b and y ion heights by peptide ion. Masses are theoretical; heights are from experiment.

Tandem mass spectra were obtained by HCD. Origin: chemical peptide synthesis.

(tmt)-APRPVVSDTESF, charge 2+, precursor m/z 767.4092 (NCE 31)
166.086	19	y1
253.118	22	y2
301.207	20	b1
382.161	1	y3
425.279	6	b6^2
468.795	3	b7^2
526.309	100	b8^2
554.361	7	b3
576.832	16	b9^2
641.354	87	b10^2
684.870	56	b11^2
750.482	2	b5
849.551	5	b6
936.583	3	b7
980.457	4	y9
1051.610	18	b8
1152.657	6	b9
1233.611	26	y11
1281.700	22	b10
1368.732	5	b11

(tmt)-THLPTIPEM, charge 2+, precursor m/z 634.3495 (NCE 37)
150.058	2	y1
279.101	7	y2
331.218	6	b1
339.710	5	b4^2
376.154	42	y3
390.234	12	b5^2
446.776	1	b6^2
468.277	54	b2
489.238	1	y4
581.361	100	b3
678.414	4	b4
779.461	31	b5
892.545	11	b6

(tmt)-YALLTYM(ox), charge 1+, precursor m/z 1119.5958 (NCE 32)
166.053	3	y1
329.117	4	y2
393.234	26	b1
430.164	1	y3
464.271	61	b2
543.248	1	y4
577.355	100	b3
690.439	77	b4
791.486	51	b5
954.550	11	b6

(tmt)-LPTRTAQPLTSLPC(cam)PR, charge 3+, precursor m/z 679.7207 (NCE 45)
175.119	36	y1
265.131	2	y4^2
272.172	43	y2
343.254	100	b1
349.232	11	b4^2
399.755	4	b5^2
432.202	8	y3
435.274	7	b6^2
440.307	3	b2
499.303	51	b7^2
529.255	62	y4
541.355	15	b3
547.830	18	b8^2
604.372	16	b9^2
642.339	13	y5
654.896	19	b10^2
698.411	19	b11^2
729.371	23	y6
754.954	1	b12^2
798.503	2	b5
830.419	40	y7
847.954	12	y15^2
869.541	9	b6
932.022	3	b15^2
943.503	16	y8
997.599	12	b7
1040.556	68	y9
1168.614	11	y10
1239.651	12	y11
1308.784	2	b10
1340.699	11	y12